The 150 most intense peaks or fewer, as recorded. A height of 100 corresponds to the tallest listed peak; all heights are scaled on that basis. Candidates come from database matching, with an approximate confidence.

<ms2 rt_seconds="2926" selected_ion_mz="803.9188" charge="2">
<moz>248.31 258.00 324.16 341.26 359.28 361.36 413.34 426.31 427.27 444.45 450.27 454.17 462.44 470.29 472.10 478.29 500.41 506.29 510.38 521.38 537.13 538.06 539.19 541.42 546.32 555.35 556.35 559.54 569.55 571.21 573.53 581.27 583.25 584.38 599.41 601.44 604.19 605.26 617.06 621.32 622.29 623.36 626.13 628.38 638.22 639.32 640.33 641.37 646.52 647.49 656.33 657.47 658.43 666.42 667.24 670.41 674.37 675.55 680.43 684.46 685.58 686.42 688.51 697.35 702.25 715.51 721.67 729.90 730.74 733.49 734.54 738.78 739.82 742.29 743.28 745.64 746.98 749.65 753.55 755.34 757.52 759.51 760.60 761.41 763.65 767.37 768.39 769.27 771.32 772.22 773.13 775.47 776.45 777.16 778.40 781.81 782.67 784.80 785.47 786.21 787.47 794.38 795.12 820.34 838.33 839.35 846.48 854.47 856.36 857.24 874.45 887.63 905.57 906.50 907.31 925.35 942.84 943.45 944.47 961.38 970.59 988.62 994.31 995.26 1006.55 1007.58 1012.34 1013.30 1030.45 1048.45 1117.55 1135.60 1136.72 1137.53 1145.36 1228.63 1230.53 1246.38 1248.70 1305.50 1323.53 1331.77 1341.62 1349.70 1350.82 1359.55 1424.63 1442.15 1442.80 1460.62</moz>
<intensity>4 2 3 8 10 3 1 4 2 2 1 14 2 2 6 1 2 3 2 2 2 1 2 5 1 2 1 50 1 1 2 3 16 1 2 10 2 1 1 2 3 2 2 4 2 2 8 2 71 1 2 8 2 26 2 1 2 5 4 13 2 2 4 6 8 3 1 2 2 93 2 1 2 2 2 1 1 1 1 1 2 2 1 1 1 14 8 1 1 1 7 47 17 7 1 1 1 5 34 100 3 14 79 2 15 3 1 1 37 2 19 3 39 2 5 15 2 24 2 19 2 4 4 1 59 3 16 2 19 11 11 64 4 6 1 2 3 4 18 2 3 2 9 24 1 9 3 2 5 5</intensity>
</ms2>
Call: WATIETTASSPTLTK
Estimated probability: 0.95
Also possible: none found
Modifications: none; Elemental formula: C71H115N17O25; Calculated monoisotopic mass: 1605.8250 Da; Precursor mass error: -1.2 ppm; Intensity explained: 67%; Bond coverage: 11 of 14; Order taken from the database: W1-A2, T7-A8, P11-T12
Peak identities: {"733.49": "y7", "795.12": "parent-H2O^2", "646.52": "y6", "1135.60": "y11", "1006.55": "y10", "559.54": "y5 or y11-H2O^2", "775.47": "a7", "905.57": "y9", "856.36": "b8-H2O", "785.47": "b7-H2O", "666.42": "y13-H2O^2", "1349.70": "y13", "943.45": "b9-H2O", "874.45": "b8", "961.38": "b9", "1030.45": "b10-H2O", "1248.70": "y12", "583.25": "b5-H2O", "454.17": "b4-H2O", "684.46": "b6-H2O", "1117.55": "y11-H2O or a11", "1048.45": "b10", "359.28": "b3", "601.44": "b5", "1341.62": "b13-H2O", "341.26": "b3-H2O", "1460.62": "b14", "541.42": "y5-H2O", "675.55": "y13^2", "1442.80": "b14-H2O", "988.62": "y10-H2O", "248.31": "y2", "1136.72": "y11 M+1", "628.38": "y6-H2O", "787.47": "y8-NH3", "715.51": "y7-H2O", "1007.58": "y10 M+1", "361.36": "y3", "857.24": "b8-H2O M+1", "258.00": "b2", "906.50": "y9 M+1", "674.37": "a6", "734.54": "y7 M+1", "685.58": "b6-H2O M+1", "944.47": "b9-H2O M+1", "647.49": "y6 M+1", "584.38": "b5-H2O M+1", "1350.82": "y13 M+1"}

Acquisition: Species: Bacteroides thetaiotaomicron. Conditions of this sample: strain: 3731. The protein sample was treated with trypsin for digestion. Mass spectrometer LTQ Orbitrap Classic, fragmentation CID. Fragment m/z values are accurate only to about 0.5.